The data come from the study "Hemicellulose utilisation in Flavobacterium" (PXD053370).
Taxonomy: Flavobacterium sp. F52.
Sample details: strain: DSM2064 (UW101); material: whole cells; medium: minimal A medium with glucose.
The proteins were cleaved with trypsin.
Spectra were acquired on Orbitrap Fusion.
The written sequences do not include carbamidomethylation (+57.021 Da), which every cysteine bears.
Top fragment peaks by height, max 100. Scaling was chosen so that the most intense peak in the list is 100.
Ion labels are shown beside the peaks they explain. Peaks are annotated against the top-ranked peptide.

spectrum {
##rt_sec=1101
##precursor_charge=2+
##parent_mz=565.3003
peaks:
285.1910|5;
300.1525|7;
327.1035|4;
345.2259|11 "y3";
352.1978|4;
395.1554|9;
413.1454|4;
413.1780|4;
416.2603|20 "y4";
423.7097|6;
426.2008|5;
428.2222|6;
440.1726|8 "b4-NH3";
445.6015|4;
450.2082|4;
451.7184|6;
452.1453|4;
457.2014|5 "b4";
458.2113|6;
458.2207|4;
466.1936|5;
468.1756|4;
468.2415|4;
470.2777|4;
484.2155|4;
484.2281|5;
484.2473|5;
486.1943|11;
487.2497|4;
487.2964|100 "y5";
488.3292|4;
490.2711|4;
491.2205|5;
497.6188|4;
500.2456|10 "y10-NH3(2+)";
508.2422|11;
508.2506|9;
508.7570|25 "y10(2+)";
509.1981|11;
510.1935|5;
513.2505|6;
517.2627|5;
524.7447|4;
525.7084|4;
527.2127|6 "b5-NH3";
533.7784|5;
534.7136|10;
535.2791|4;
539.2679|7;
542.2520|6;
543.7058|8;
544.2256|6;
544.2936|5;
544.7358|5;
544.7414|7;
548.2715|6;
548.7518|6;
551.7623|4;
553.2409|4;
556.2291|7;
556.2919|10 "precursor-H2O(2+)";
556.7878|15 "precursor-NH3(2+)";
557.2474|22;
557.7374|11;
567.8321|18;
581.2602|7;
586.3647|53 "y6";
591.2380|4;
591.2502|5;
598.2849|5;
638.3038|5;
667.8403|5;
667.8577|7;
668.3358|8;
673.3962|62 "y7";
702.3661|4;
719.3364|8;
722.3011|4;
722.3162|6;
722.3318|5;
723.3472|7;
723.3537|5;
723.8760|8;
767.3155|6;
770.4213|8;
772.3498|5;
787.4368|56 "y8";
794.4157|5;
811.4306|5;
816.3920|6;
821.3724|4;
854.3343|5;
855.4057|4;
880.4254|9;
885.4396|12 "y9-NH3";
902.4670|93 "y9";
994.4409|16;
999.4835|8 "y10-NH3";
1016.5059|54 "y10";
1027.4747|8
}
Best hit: INDNSVAAGIR
Match probability: 99%
Molecular formula: C46H80N16O17
Error: -2.4 ppm
Bond coverage: 8 of 10
Neutral mass: 1128.586 Da